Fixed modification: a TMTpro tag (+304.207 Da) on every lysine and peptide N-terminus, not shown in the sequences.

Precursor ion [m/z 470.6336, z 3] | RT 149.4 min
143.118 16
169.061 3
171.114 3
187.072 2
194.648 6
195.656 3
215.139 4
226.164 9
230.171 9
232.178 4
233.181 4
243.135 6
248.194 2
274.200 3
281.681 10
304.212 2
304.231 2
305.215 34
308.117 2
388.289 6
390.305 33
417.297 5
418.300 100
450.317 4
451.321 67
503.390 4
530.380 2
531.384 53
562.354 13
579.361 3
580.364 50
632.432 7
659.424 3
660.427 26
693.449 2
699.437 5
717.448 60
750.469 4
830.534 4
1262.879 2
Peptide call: ILEGLEK, 0.98
Modified residues: only the fixed ones
Monoisotopic mass: 1408.8787 Da
Error: +0.2 ppm
Backbone bonds with an ion: 6 of 6
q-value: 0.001
Observed mass: 1408.879 Da
Order taken from the database: none
What each peak is:
143.118  int GL-CO
169.061  int EG-H2O
171.114  int GL
187.072  int EG
215.139  int LE-CO
226.164  y1²⁺
243.135  int LE
281.681  y2-H2O²⁺
305.215  tag ion
390.305  a1
418.300  b1
451.321  y1
503.390  a2
531.384  b2
562.354  y2-H2O
580.364  y2
632.432  a3
660.427  b3
693.449  y3
699.437  b4-H2O
717.448  b4
750.469  y4
830.534  b5

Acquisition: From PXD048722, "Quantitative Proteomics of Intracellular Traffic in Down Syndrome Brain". Source species: Mus musculus. Experimental condition: strain: Ts65Dn x B6C3F1 offspring; material: cerebral cortex synaptic fraction; extract: Triton-insoluble synaptic fraction. The digesting enzyme was trypsin. Instrument = Orbitrap Fusion.